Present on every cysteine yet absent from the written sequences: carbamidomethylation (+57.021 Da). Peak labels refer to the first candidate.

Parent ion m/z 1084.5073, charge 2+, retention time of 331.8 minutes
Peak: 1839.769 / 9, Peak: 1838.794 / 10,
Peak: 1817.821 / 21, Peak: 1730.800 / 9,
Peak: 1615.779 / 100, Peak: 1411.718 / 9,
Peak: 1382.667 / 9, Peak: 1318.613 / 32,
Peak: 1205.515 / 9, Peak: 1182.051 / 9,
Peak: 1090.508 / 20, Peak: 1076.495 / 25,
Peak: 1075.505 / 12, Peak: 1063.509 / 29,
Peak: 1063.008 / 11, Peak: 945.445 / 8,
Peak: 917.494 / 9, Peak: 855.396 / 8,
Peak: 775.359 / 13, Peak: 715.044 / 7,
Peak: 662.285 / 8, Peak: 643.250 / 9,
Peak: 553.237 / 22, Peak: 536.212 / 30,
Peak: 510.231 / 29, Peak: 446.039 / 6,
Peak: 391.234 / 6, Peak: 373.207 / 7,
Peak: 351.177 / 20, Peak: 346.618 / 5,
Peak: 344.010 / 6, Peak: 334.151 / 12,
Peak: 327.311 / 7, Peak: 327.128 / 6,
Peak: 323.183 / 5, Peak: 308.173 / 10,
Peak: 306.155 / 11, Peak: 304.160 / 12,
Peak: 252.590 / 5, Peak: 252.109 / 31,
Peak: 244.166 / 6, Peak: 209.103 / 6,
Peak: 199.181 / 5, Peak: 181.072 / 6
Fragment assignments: 181.072 is b1, 252.109 is b2, 304.160 is y2, 323.183 is a3, 351.177 is b3, 553.237 is b5, 662.285 is y5, 775.359 is y6, 1075.505 is prec-H2O(2+), 1090.508 is y9, 1205.515 is y10, 1318.613 is y11, 1615.779 is y14, 1730.800 is y15, 1817.821 is y16
Best match: (carb)-HAVSDPSILDSLDLNEDER - firm, 99%
Chemical formula: C89H142N26O37
Precursor mass error: -1.3 ppm
Share of listed intensity explained: 51%
Organism: Homo sapiens
Order not fixed by the main ion series: P6-I8, S11-D13, N15-D17, E18-R19

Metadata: Sample source (organism): Homo sapiens. Sample details: material: cell lysate tryptic digest; method: 1D RP UHPLC-MS/MS, 600 min gradient. Cleavage enzyme: trypsin. Fragmentation | HCD.